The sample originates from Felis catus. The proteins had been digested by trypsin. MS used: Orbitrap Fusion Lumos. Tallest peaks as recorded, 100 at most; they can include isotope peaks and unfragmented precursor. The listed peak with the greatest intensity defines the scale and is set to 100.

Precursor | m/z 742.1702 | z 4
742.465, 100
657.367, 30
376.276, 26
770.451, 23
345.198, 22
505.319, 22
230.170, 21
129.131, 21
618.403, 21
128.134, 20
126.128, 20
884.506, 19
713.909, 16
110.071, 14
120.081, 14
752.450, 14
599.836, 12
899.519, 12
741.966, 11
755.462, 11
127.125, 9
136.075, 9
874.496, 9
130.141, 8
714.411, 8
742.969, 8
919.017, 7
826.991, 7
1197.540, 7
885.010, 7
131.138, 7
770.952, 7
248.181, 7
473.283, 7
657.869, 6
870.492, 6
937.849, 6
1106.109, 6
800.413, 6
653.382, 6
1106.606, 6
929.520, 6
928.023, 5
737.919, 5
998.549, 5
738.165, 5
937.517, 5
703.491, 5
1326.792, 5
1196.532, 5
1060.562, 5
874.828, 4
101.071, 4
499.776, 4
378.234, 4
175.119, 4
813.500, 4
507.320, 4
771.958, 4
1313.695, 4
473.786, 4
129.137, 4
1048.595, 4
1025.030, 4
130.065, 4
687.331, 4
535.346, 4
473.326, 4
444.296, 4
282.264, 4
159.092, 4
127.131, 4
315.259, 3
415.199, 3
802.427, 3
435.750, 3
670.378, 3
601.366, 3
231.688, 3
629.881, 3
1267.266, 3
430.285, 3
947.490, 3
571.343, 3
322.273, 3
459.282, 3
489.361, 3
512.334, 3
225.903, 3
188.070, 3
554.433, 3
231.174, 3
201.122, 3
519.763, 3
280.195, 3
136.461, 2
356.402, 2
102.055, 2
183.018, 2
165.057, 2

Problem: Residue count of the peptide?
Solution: Number of residues: 20.

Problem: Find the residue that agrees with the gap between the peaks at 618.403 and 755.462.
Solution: The match is histidine (H): gap 137.059, residue mass 137.059.

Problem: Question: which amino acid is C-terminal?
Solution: Lysine, i.e. K.

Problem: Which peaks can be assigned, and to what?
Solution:
m/z 376.276: y1 +K[+229.1629]
m/z 505.319: y2 +E
m/z 618.403: y3 +I
m/z 755.462: y4 +H
m/z 378.234: y4++
m/z 870.492: y5 +D
m/z 435.750: y5++
m/z 998.549: y6 +Q
m/z 499.776: y6++
m/z 599.836: y8++ +SL
m/z 1313.695: y9 +D
m/z 874.496: y19+++
m/z 345.198: b1 +[+229.1629]-N[+0.9840]
m/z 473.283: b4++ +GWK[+229.1629]
m/z 571.343: b6++ +PV
m/z 657.367: b8++ +GD
m/z 713.909: b9++ +L
m/z 770.451: b10++ +L
m/z 826.991: b11++ +I
m/z 884.506: b12++ +D
m/z 928.023: b13++ +S
m/z 1048.595: b15++ +LQ
m/z 1106.109: b16++ +D
m/z 919.017: b13-H2O++
m/z 737.919: precursor-NH3++++
m/z 201.122: int. SL
m/z 601.366: int. GWK[+229.1629]
m/z 101.071: imm Q
m/z 102.055: imm E
m/z 110.071: imm H
m/z 159.092: imm W
m/z 230.170: tag ion
m/z 126.128: reporter
m/z 127.125: reporter
m/z 127.131: reporter
m/z 128.134: reporter
m/z 129.131: reporter
m/z 129.137: reporter
m/z 130.141: reporter
m/z 131.138: reporter
m/z 231.174: tag ion isotope
m/z 473.786: b4++ isotope
m/z 657.869: b8++ isotope
m/z 714.411: b9++ isotope
m/z 738.165: precursor-NH3++++ isotope
m/z 770.952: b10++ isotope
m/z 874.828: y19+++ isotope
m/z 885.010: b12++ isotope
m/z 1106.606: b16++ isotope

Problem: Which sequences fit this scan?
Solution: [+229.1629]-N[+0.9840]GWK[+229.1629]PVGDLLIDSLQDHIEK[+229.1629]
Certainty: high, 99%
Also possible: none close

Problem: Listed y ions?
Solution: y1, y2, y3, y4, y5, y6, y8, y9 and y19.

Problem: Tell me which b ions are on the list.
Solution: b1, b4, b6, b8, b9, b10, b11, b12, b13, b15 and b16.

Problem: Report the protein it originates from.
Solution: Utrophin (UTRN, A0ABI7X2K6), residues 2719 to 2738.

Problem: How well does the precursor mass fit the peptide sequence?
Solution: Using the theoretical m/z of 742.1705, one obtains an error of -0.4 ppm.